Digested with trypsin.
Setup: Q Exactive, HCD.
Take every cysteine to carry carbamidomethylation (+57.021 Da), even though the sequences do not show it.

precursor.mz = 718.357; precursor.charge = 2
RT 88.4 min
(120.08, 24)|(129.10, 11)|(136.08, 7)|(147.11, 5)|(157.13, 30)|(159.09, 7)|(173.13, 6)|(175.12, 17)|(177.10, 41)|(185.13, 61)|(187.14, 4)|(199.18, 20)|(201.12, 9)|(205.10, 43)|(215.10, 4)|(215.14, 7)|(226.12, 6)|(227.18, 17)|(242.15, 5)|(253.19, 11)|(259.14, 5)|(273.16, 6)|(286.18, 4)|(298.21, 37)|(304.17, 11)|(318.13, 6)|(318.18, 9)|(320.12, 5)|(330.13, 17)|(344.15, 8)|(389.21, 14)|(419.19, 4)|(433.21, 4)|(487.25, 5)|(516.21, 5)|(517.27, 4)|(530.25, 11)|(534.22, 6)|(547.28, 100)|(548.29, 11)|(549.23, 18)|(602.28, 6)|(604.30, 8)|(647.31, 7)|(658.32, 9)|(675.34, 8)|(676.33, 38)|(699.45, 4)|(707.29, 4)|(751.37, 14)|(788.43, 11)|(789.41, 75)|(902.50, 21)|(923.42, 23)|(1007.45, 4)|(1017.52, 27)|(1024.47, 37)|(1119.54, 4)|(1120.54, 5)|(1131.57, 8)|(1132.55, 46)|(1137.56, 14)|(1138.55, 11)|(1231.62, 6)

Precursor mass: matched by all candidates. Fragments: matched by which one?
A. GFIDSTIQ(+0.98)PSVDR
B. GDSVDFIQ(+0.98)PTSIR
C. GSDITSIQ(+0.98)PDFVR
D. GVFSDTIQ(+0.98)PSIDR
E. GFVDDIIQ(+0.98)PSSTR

GFVDDIIQ(+0.98)PSSTR, option E.

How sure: secure, 99%
Marked peaks: 120.08 (imm(F)) | 175.12 (y1) | 177.10 (a2) | 199.18 (internal II-CO) | 205.10 (b2) | 215.10 (internal VD) | 227.18 (internal II) | 259.14 (y2-NH3) | 304.17 (b3) | 330.13 (internal VDD) | 344.15 (internal DDI) | 419.19 (b4) | 433.21 (y4-NH3) | 516.21 (b5-H2O) | 530.25 (y5-NH3) | 534.22 (b5) | 547.28 (y5) | 647.31 (b6) | 658.32 (y6-H2O) | 676.33 (y6) | 789.41 (y7) | 902.50 (y8) | 1017.52 (y9) | 1132.55 (y10) | 1231.62 (y11)